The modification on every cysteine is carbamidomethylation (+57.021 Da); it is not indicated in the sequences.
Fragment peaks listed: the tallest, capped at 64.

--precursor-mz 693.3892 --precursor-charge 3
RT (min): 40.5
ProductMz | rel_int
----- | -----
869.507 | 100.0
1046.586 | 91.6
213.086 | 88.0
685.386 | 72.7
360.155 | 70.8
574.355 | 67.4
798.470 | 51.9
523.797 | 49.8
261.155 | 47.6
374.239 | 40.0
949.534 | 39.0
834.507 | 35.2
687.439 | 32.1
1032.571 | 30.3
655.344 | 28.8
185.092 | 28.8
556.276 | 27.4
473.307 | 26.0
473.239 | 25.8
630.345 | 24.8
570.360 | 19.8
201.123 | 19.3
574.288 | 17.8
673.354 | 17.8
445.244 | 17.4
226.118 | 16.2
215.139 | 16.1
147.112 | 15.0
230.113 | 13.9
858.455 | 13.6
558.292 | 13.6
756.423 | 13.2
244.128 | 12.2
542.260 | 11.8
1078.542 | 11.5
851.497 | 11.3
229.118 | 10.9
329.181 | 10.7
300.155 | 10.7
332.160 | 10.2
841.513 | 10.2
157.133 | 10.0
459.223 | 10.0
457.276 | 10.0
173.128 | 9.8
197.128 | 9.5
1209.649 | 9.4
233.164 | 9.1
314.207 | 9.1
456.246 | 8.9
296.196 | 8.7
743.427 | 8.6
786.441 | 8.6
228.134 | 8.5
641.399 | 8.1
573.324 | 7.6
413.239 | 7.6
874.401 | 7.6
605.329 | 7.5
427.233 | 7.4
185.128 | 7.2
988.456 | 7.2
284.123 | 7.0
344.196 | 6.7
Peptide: KTQVLDIAYPDFITVLNK [almost certain, 99%]
PTMs: none | Chemical formula: C97H156N22O28 | Monoisotopic mass: 2077.1459 Da | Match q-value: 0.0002 | Protein's organism: Acetivibrio thermocellus | Stretches of unproven order: K1-V4
Explained peaks:
* 147.112 = y1 +K
* 261.155 = y2 +N
* 374.239 = y3 +L
* 473.307 = y4 +V
* 574.355 = y5 +T
* 687.439 = y6 +I
* 834.507 = y7 +F
* 949.534 = y8 +D
* 1046.586 = y9 +P
* 523.797 = y9^2+
* 1209.649 = y10 +Y
* 605.329 = y10^2+
* 457.276 = b4
* 570.360 = b5 +L
* 685.386 = b6 +D
* 798.470 = b7 +I
* 869.507 = b8 +A
* 1032.571 = b9 +Y
* 244.128 = y2-NH3
* 851.497 = b8-H2O
* 841.513 = a8
* 157.133 = internal-IA-CO
* 173.128 = internal-TV-CO
* 185.092 = internal-PD-CO
* 185.128 = internal-IA
* 197.128 = internal-IT-H2O
* 201.123 = internal-TV
* 213.086 = internal-PD
* 215.139 = internal-IT
* 228.134 = internal-QV
* 229.118 = internal-LD
* 230.113 = internal-TQ
* 296.196 = internal-ITV-H2O
* 300.155 = internal-DIA
* 314.207 = internal-ITV
* 329.181 = internal-TQV
* 332.160 = internal-AYP
* 360.155 = internal-PDF
* 413.239 = internal-LDIA
* 445.244 = internal-IAYP
* 456.246 = internal-QVLD
* 473.239 = internal-PDFI
* 574.288 = internal-PDFIT
* 673.354 = internal-PDFITV

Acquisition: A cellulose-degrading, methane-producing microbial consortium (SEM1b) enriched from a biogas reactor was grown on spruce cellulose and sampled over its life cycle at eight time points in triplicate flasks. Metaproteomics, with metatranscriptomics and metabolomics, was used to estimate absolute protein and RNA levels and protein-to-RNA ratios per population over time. Experimental condition: organism: SEM1b microbial consortium (Ruminiclostridium thermocellum, Coprothermobacter proteolyticus, Methanothermobacter thermautotrophicus and others); material: cells from culture; medium: spruce cellulose medium; time: 18 h. Proteins were digested with trypsin. For these measurements the instrument was Q Exactive and fragmentation was done by HCD.